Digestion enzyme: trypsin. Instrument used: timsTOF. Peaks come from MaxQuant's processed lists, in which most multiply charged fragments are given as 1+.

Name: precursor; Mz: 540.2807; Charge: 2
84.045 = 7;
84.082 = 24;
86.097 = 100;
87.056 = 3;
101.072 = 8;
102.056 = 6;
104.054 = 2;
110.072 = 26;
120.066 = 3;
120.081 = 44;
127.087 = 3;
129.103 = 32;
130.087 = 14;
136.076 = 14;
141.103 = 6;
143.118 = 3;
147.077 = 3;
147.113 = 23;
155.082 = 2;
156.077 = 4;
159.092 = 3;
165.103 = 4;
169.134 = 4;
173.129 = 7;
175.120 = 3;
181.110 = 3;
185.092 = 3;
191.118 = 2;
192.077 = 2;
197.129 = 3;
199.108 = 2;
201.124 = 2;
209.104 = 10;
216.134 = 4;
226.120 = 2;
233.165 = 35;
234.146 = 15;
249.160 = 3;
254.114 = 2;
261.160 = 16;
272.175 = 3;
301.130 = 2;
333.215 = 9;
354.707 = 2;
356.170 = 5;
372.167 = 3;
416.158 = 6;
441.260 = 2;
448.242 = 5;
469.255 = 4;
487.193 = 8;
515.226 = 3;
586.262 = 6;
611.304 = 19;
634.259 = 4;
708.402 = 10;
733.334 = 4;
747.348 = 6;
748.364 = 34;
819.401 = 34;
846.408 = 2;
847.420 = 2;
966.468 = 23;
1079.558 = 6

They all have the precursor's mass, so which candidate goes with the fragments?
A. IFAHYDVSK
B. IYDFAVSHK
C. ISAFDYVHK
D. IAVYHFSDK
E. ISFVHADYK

The answer is A, IFAHYDVSK.

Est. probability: 0.99
What each peak is:
84.082 immonium K-NH3
86.097 immonium L/I
110.072 immonium H
120.081 immonium F
129.103 y(1)-H2O
130.087 y(1)-NH3
136.076 immonium Y
147.113 y(1)
181.110 internal AH-CO
209.104 internal AH
216.134 y(2)-H2O
233.165 a(2)
234.146 y(2)
261.160 b(2)
301.130 internal HY
333.215 y(3)
356.170 internal FAH
372.167 internal AHY
416.158 internal HYD
441.260 a(4)
448.242 y(4)
469.255 b(4)
487.193 internal AHYD
515.226 internal HYDV
611.304 y(5)
747.348 b(6)
748.364 y(6)
819.401 y(7)
846.408 b(7)
966.468 y(8)
1079.558 p